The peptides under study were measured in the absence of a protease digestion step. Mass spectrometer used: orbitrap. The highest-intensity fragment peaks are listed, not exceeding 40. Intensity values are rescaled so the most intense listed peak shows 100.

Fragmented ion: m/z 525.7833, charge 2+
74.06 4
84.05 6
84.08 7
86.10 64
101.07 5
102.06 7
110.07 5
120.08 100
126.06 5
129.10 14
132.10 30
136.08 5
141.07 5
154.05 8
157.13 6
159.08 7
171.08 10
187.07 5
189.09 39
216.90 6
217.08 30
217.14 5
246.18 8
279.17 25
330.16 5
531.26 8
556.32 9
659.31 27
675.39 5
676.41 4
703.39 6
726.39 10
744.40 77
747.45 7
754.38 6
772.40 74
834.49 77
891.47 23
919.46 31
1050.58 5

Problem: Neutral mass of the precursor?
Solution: 1049.552 Da. Working: subtract the proton mass 1.00728 from the m/z, then multiply by 2.

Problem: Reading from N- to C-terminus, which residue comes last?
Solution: L/I = leucine or isoleucine.

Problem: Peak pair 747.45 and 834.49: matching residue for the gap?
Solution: The residue mass of serine (S) is 87.03, which matches the gap of 87.04.

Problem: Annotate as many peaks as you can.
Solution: 132.10 [y1 +L], 279.17 [y2 +F], 747.45 [y6], 834.49 [y7 +S], 217.08 [b2 +SE], 531.26 [b5 +SAR], 659.31 [b6 +Q], 330.16 [b6^2], 772.40 [b7 +L], 919.46 [b8 +F], 754.38 [b7-18], 189.09 [a2], 744.40 [a7], 891.47 [a8], 141.07 [int SA-18], 159.08 [int SA], 84.05 [E-18 immonium], 86.10 [L/I immonium], 101.07 [Q immonium], 102.06 [E immonium], 120.08 [F immonium]

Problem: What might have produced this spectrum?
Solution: SESARQLFL
Confidence in the match: almost certain, 99%
Next best: none found